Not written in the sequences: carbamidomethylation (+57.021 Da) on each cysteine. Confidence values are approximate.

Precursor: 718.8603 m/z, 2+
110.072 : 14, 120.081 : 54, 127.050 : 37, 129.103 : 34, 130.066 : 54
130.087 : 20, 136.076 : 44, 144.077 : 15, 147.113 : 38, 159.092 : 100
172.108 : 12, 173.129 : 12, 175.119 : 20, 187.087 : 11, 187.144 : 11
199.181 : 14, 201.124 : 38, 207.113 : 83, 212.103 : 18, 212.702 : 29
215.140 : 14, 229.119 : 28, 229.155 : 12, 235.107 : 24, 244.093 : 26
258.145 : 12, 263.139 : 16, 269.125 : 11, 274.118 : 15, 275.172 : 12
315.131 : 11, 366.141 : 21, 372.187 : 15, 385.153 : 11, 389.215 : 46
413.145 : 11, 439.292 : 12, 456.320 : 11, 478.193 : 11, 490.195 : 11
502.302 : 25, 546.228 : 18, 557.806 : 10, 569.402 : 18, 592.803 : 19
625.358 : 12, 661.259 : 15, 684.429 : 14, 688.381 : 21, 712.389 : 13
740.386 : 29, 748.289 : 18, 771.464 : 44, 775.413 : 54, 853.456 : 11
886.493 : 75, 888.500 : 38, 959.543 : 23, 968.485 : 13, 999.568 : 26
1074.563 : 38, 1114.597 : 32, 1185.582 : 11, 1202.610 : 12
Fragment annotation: 147.11: y1 +K, 275.17: y2 +Q, 389.22: y3 +N, 502.30: y4 +I, 688.38: y5 +W, 775.41: y6 +S, 888.50: y7 +L, 959.54: y8 +A, 1074.56: y9 +D, 1202.61: y10 +Q, 235.11: b2 +SF, 478.19: b4 +QD, 129.10: y1-H2O, 130.09: y1-NH3, 258.15: y2-NH3, 372.19: y3-NH3, 1185.58: y10-NH3, 592.80: y10-H2O^2, 207.11: a2, 173.13: int. LS-CO, 201.12: int. LS, 244.09: int. QD, 274.12: int. SW, 315.13: int. QDA, 120.08: F immonium, 159.09: W immonium
Best match: SFQDALSWINQK - 99%
Chemical formula: C65H97N17O20; Calculated monoisotopic mass: 1435.7096 Da; Precursor error: -2.5 ppm; Cleavages seen: 10 of 11; Protein: Desmoplakin-A (dspa, A0A8M2BID5); Species: Danio rerio; Order taken from the database: S1-F2

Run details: Species sampled: Danio rerio. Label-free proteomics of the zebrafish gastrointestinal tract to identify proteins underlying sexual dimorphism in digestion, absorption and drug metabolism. Sample conditions: material: gastrointestinal tract. The protease used was trypsin. Fragmentation was carried out by HCD, with Q Exactive HF as the instrument.